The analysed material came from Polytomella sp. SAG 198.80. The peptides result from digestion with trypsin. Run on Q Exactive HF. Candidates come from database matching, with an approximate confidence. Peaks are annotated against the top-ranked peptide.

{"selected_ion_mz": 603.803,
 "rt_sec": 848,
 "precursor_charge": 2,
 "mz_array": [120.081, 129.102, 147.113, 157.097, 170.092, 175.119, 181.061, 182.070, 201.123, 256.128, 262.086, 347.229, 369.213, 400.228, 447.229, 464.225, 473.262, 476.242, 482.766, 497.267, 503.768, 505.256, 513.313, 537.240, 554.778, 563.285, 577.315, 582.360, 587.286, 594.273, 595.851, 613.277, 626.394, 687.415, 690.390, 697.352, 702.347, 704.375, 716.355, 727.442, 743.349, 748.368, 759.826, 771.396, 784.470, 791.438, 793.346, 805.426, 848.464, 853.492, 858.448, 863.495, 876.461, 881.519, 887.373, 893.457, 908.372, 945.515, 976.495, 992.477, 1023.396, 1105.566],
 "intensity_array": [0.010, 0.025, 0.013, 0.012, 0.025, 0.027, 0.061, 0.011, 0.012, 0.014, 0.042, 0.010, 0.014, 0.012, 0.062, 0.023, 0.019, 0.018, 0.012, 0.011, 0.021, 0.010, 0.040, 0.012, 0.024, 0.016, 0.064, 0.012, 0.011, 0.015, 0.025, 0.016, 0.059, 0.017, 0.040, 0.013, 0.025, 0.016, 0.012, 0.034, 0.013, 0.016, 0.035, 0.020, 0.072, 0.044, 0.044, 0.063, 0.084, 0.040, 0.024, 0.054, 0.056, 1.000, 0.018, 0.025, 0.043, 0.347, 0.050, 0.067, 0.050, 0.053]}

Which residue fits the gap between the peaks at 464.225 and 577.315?
The interval measures 113.090 and matches leucine or isoleucine (L/I), residue mass 113.084.

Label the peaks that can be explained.
175.119 [y_1], 464.225 [y_4], 577.315 [y_5], 690.390 [y_6], 791.438 [y_7], 848.464 [y_8], 945.515 [y_9], 473.262 [y_9²⁺], 262.086 [b_2], 400.228 [y_4-CH4SO], 513.313 [y_5-CH4SO], 626.394 [y_6-CH4SO], 727.442 [y_7-CH4SO], 784.470 [y_8-CH4SO], 881.519 [y_9-CH4SO], 256.128 [PGT internal], 369.213 [PGTI internal]

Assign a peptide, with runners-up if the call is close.
1) NM[Oxidation]PGTIIAM[Oxidation]AR (99%)
Probable co-eluting peptide: VGATATEEVTVK [z=2] - 147.113 [y_1], 157.097 [b_2], 347.229 [y_3], 805.426 [y_7], 876.461 [y_8], 1105.566 [y_11]